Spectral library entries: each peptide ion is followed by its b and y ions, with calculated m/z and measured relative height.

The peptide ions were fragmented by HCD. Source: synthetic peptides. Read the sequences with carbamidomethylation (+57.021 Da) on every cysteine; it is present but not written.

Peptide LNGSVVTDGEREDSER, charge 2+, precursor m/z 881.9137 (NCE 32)
175.119, 28 <y1>
228.134, 9 <b2>
391.194, 49 <y3>
489.218, 100 <y8^2+>
506.221, 7 <y4>
635.263, 7 <y5>
739.840, 6 <y13^2+>
768.350, 27 <y14^2+>
786.399, 9 <b8>
977.428, 33 <y8>
1372.634, 36 <b13>
1588.708, 10 <b15>

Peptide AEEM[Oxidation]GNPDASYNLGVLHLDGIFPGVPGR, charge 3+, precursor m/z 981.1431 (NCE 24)
175.119, 1 <y1>
201.087, 5 <b2>
291.672, 1 <y6^2+>
329.193, 12 <y3>
330.130, 5 <b3>
428.262, 1 <y4>
477.165, 8 <b4>
485.283, 1 <y5>
534.186, 4 <b5>
582.336, 11 <y6>
632.844, 4 <y12^2+>
648.229, 25 <b6>
689.385, 3 <y13^2+>
729.404, 6 <y7>
738.920, 1 <y14^2+>
745.282, 1 <b7>
767.430, 6 <y15^2+>
823.972, 2 <y16^2+>
842.488, 1 <y8>
860.309, 2 <b8>
880.994, 5 <y17^2+>
899.510, 5 <y9>
907.904, 1 <b17^2+>
931.346, 2 <b9>
962.526, 7 <y18^2+>
964.446, 1 <b18^2+>
1006.042, 11 <y19^2+>
1014.537, 4 <y10>
1018.378, 1 <b10>
1021.960, 1 <b19^2+>
1041.560, 9 <y20^2+>
1099.074, 4 <y21^2+>
1107.013, 1 <b21^2+>
1127.621, 3 <y11>
1147.600, 100 <y22^2+>
1180.547, 1 <b22^2+>
1181.442, 1 <b11>
1204.621, 5 <y23^2+>
1233.132, 11 <y24^2+>
1264.680, 3 <y12>
1295.484, 1 <b12>
1306.650, 2 <y25^2+>
1371.171, 1 <y26^2+>
1377.764, 2 <y13>
1408.568, 1 <b13>
1476.832, 1 <y14>
1533.854, 2 <y15>
1564.658, 1 <b15>

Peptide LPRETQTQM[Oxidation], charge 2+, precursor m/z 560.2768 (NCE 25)
166.053, 93 <y1>
211.144, 2 <b2>
294.112, 26 <y2>
363.201, 2 <b6^2+>
367.245, 7 <b3>
395.159, 26 <y3>
413.725, 5 <b7^2+>
477.754, 21 <b8^2+>
496.288, 6 <b4>
503.735, 24 <y8^2+>
523.218, 5 <y4>
597.336, 12 <b5>
624.266, 2 <y5>
725.394, 58 <b6>
753.308, 2 <y6>
826.442, 52 <b7>
909.409, 6 <y7>
954.500, 100 <b8>
1006.462, 7 <y8>

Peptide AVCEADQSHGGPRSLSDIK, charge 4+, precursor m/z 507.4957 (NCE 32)
147.113, 40 <y1>
171.113, 28 <b2>
260.197, 100 <y2>
331.143, 6 <b3>
375.224, 2 <y3>
461.244, 1 <y13^3+>
462.256, 5 <y4>
486.777, 1 <y9^2+>
499.587, 5 <y14^3+>
515.288, 9 <y10^2+>
523.266, 10 <y15^3+>
528.214, 1 <b10^2+>
566.280, 6 <y16^3+>
583.817, 12 <y11^2+>
619.623, 27 <y17^3+>
627.333, 17 <y12^2+>
691.363, 17 <y13^2+>
748.876, 25 <y14^2+>
784.395, 51 <y15^2+>
848.916, 10 <y16^2+>
1029.569, 4 <y10>
1166.628, 1 <y11>
1253.660, 1 <y12>

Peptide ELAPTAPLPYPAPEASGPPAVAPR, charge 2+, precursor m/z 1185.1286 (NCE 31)
175.119, 4 <y1>
243.134, 8 <b2>
272.172, 13 <y2>
314.171, 11 <b3>
343.209, 17 <y3>
411.224, 6 <b4>
442.277, 3 <y4>
512.271, 11 <b5>
574.807, 15 <y12^2+>
583.309, 29 <b6>
658.852, 24 <y14^2+>
680.361, 8 <b7>
707.420, 11 <y7>
740.383, 14 <y15^2+>
764.441, 14 <y8>
788.910, 33 <y16^2+>
793.445, 9 <b8>
845.452, 5 <y17^2+>
851.473, 10 <y9>
890.498, 3 <b9>
893.978, 23 <y18^2+>
922.510, 13 <y10>
929.497, 9 <y19^2+>
1028.547, 24 <y21^2+>
1051.553, 3 <y11>
1053.562, 5 <b10>
1064.065, 3 <y22^2+>
1148.606, 39 <y12>
1150.614, 4 <b11>
1219.643, 10 <y13>
1316.696, 88 <y14>
1318.704, 10 <b13>
1479.759, 11 <y15>
1576.812, 100 <y16>
1689.896, 9 <y17>
1786.949, 49 <y18>

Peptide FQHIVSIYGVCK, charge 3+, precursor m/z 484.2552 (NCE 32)
136.075, 83 <immonium Y>
147.113, 6 <y1>
203.610, 1 <y3^2+>
232.120, 1 <y4^2+>
263.642, 1 <b4^2+>
276.134, 3 <b2>
307.143, 88 <y2>
313.176, 1 <b5^2+>
313.652, 15 <y5^2+>
356.692, 4 <b6^2+>
370.194, 1 <y6^2+>
406.212, 17 <y3>
413.193, 71 <b3>
463.233, 100 <y4>
526.277, 37 <b4>
588.316, 1 <y10^2+>
625.346, 19 <b5>
626.297, 90 <y5>
712.378, 26 <b6>
739.381, 6 <y6>
825.462, 4 <b7>
826.413, 14 <y7>
925.481, 2 <y8>
1038.565, 1 <y9>

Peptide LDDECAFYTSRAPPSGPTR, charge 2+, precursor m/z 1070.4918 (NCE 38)
175.119, 35 <y1>
229.118, 8 <b2>
344.145, 23 <b3>
430.241, 7 <y4>
473.188, 16 <b4>
513.278, 6 <y10^2+>
614.326, 16 <y6>
704.256, 7 <b6>
711.378, 81 <y7>
718.868, 6 <y13^2+>
754.386, 8 <y14^2+>
782.416, 40 <y8>
834.402, 34 <y15^2+>
898.923, 100 <y16^2+>
938.517, 7 <y9>
956.436, 91 <y17^2+>
1358.568, 6 <b11>

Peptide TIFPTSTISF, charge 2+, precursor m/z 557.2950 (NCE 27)
166.086, 97 <y1>
215.139, 34 <b2>
253.118, 100 <y2>
362.207, 9 <b3>
459.260, 4 <b4>
560.308, 4 <b5>
647.340, 12 <b6>
748.388, 13 <b7>
752.383, 12 <y7>
861.472, 7 <b8>
899.451, 15 <y8>
948.504, 10 <b9>

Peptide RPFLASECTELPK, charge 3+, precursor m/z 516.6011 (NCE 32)
147.113, 12 <y1>
244.166, 100 <y2>
254.161, 13 <b2>
257.660, 1 <b4^2+>
293.179, 8 <b5^2+>
294.174, 2 <y5^2+>
336.695, 5 <b6^2+>
357.250, 25 <y3>
374.189, 12 <y6^2+>
401.230, 50 <b3>
438.710, 1 <y7^2+>
481.232, 1 <b8^2+>
482.226, 1 <y8^2+>
514.314, 79 <b4>
531.755, 1 <b9^2+>
585.351, 81 <b5>
587.340, 44 <y5>
596.277, 1 <b10^2+>
672.383, 36 <b6>
747.371, 67 <y6>
801.425, 34 <b7>
876.413, 15 <y7>
961.456, 4 <b8>
963.445, 19 <y8>
1034.482, 5 <y9>
1062.504, 1 <b9>
1191.546, 6 <b10>

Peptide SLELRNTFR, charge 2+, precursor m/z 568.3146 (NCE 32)
175.119, 56 <y1>
201.123, 37 <b2>
322.187, 6 <y2>
330.166, 18 <b3>
347.193, 2 <y5^2+>
403.735, 100 <y6^2+>
407.725, 2 <b7^2+>
423.235, 5 <y3>
443.250, 2 <b4>
468.257, 6 <y7^2+>
524.799, 3 <y8^2+>
537.278, 23 <y4>
599.351, 7 <b5>
693.379, 1 <y5>
713.394, 4 <b6>
806.463, 1 <y6>
814.442, 12 <b7>
935.506, 1 <y7>
961.510, 21 <b8>

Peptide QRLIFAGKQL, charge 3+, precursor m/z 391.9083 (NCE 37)
132.102, 13 <y1>
143.087, 3 <b2^2+>
199.629, 3 <b3^2+>
260.160, 16 <y2>
285.167, 100 <b2>
388.255, 7 <y3>
398.251, 95 <b3>
445.277, 12 <y4>
445.279, 12 <y8^2+>
511.335, 66 <b4>
516.314, 11 <y5>
658.404, 12 <b5>
729.441, 2 <b6>
786.462, 5 <b7>